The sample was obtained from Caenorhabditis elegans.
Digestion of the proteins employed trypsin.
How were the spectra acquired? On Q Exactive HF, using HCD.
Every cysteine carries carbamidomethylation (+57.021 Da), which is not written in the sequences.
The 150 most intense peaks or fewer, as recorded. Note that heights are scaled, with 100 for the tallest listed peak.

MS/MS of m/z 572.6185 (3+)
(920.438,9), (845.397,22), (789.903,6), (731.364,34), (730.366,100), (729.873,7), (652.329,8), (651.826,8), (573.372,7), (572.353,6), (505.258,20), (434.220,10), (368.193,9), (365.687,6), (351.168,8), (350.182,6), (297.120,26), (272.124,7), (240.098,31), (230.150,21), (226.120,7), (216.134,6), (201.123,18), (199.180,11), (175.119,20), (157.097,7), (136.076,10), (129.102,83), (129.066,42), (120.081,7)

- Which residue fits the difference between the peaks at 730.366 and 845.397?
  The observed gap, 115.031, agrees with the residue mass of aspartate (D), 115.027.

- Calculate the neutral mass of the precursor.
  1714.834 Da, the result of (m/z minus 1.00728) times 3.

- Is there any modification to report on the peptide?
  None to report.

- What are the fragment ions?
  175.12,y1
434.22,y3
505.26,y4
730.37,y6
365.69,y6^2
845.40,y7
651.83,y11^2
729.87,y13^2
240.10,b2-H2O
297.12,b3-H2O
129.10,internal GV-CO
157.10,internal GV
226.12,internal PQ
230.15,internal TK
272.12,internal GVD
652.33,y11^2 isotope
731.36,y6 isotope

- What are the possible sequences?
  * EQGVDLTKDPQAMQR, high